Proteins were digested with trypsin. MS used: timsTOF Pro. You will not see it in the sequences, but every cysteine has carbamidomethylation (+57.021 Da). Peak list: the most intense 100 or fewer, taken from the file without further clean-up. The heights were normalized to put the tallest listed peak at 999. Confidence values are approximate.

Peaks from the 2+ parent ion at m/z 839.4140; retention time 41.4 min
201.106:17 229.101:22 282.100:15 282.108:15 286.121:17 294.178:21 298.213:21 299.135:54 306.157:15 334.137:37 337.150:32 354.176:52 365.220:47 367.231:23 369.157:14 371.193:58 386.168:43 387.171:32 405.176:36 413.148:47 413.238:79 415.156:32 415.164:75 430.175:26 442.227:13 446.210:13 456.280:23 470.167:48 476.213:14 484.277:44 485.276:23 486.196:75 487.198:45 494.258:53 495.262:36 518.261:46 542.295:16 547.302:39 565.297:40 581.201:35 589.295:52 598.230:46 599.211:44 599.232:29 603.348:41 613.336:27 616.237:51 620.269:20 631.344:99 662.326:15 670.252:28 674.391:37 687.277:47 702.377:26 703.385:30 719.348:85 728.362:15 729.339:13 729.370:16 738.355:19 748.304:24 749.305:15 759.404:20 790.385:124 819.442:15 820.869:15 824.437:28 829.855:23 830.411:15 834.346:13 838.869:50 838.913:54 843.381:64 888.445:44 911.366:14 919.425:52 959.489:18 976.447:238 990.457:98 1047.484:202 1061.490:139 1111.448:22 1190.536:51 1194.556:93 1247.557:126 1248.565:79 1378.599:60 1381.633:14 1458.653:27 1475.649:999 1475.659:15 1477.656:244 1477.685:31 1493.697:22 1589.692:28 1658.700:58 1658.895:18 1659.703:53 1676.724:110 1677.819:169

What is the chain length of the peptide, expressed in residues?
17 residues in total.

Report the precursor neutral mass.
Neutral mass: 1676.813 Da; formula: (m/z − 1.00728) × 2.

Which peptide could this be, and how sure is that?
ALLDAFAGEAGDAAVMR (confident)

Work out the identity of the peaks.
[(306.157, "y2 +MR"), (547.302, "y5 +AAV"), (662.326, "y6 +D"), (719.348, "y7 +G"), (790.385, "y8 +A"), (919.425, "y9 +E"), (976.447, "y10 +G"), (1047.484, "y11 +A"), (1194.556, "y12 +F"), (1493.697, "y15 +LDA"), (298.213, "b3 +ALL"), (413.238, "b4 +D"), (484.277, "b5 +A"), (631.344, "b6 +F"), (702.377, "b7 +A"), (759.404, "b8 +G"), (888.445, "b9 +E"), (959.489, "b10 +A"), (738.355, "y15-H2O(2+)"), (613.336, "b6-H2O"), (456.280, "a5"), (603.348, "a6"), (830.411, "parent-H2O(2+)"), (1677.819, "parent"), (334.137, "internal DAF"), (405.176, "internal DAFA"), (485.276, "b5 isotope")]
Further peaks fit a co-eluting peptide: SNPMGEAFDYAEAFK [z=2] - y2 294.178, b3 299.135, y3 365.220, b4 430.175, b5 487.198, y4 494.258, y5 565.297, b6 616.237, b7 687.277, y6 728.362, b8 834.346, y7 843.381, y8 990.457, y9 1061.490, y10 1190.536, y11 1247.557, y12 1378.599, y13 1475.649, y14 1589.692